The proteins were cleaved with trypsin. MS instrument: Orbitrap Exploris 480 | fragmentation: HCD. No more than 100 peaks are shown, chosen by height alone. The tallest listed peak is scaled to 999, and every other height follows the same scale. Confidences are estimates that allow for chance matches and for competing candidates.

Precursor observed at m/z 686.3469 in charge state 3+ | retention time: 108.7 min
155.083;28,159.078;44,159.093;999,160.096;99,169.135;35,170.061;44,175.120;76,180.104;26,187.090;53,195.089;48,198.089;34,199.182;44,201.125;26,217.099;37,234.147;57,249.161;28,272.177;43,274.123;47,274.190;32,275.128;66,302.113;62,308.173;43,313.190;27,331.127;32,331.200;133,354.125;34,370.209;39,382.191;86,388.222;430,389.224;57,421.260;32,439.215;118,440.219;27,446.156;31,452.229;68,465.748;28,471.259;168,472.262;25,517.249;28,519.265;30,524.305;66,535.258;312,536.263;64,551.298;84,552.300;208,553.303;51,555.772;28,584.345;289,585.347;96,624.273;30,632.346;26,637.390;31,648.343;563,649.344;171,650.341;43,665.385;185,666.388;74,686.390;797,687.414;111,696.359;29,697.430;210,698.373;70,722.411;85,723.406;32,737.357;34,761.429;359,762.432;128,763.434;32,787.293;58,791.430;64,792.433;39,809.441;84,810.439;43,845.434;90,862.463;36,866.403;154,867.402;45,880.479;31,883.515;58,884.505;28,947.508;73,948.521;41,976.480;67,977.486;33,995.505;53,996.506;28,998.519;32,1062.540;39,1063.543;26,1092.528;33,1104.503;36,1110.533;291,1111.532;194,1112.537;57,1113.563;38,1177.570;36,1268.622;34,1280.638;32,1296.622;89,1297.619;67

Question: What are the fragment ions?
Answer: internal GP = 155.083; internal SA = 159.078; W immonium = 159.093; W immonium 13C = 160.096; internal HG = 195.089; y2 = 234.147; internal HGL = 308.173; y3-H2O = 313.190; internal GSAD = 331.127; y3 = 331.200; y4-H2O = 370.209; b3 = 382.191; y4 = 388.222; y4 13C = 389.224; internal HGLL = 421.260; b4 = 439.215; b4 13C = 440.219; y8-NH3²⁺ = 465.748; y5-CH4SO = 471.259; y5-CH4SO 13C = 472.262; y5-H2O = 517.249; a5 = 524.305; y5 = 535.258; y5 13C = 536.263; b5 = 552.300; b5 13C = 553.303; b11²⁺ = 555.772; y6-CH4SO = 584.345; y6-CH4SO 13C = 585.347; a6 = 637.390; y6 = 648.343; y6 13C = 649.344; b6 = 665.385; b6 13C = 666.388; y7-CH4SO = 697.430; b7 = 722.411; y7 = 761.429; y7 13C = 762.432; y7 13C2 = 763.434; b8-H2O = 791.430; b8-H2O 13C = 792.433; b8 = 809.441; b8 13C = 810.439; b9-H2O = 862.463; b9 = 880.479; y8-CH4SO = 883.515; y8 = 947.508; b10 = 995.505; b10 13C = 996.506; y9 = 1062.540; y9 13C = 1063.543; b11-H2O = 1092.528; b11 = 1110.533; b11 13C = 1111.532; b11 13C2 = 1112.537; y10-CH4SO = 1113.563; y10 = 1177.570; a12 = 1268.622; b12 = 1296.622; b12 13C = 1297.619

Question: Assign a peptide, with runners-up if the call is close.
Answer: LMHGLLGSADDWLLM[+15.9949]GPSK
Assignment confidence: 99%

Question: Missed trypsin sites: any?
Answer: No site was missed.

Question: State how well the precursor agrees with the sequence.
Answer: From the calculated m/z, 686.3447, an error of +3.3 ppm follows.

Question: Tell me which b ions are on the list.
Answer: b3, b4, b5, b6, b7, b8, b9, b10, b11 and b12.

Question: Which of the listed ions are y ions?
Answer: y2, y3, y4, y5, y6, y7, y8, y9 and y10.